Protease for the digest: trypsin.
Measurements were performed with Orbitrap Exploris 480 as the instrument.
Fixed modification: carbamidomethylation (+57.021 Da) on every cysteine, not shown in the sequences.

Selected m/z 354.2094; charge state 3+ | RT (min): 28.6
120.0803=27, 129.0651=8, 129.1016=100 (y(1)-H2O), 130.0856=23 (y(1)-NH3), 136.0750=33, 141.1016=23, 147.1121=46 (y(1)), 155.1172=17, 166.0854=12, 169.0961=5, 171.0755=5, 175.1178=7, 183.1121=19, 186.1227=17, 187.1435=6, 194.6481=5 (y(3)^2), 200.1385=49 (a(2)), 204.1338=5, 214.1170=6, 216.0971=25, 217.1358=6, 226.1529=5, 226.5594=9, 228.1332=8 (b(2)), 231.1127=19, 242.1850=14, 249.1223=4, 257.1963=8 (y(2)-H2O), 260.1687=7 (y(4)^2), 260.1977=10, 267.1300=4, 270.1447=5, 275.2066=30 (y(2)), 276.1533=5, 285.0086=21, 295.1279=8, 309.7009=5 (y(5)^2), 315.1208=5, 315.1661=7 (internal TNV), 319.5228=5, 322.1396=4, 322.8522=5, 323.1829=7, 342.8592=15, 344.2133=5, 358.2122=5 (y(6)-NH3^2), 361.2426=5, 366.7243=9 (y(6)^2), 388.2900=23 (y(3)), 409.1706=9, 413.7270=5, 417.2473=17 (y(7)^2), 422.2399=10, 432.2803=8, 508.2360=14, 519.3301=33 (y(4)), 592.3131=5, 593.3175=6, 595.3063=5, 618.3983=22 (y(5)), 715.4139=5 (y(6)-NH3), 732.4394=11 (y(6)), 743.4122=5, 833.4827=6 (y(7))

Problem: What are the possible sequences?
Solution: NLTNVMIKK
P(correct): 0.99

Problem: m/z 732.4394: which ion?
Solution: m/z 732.4394, ion y(6), the last 6 residues (NVMIKK), charge 1+.

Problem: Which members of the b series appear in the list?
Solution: b2.

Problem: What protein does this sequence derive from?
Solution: Uncharacterized protein (Ferpe_1912, H9UEL8), residues 216 to 224.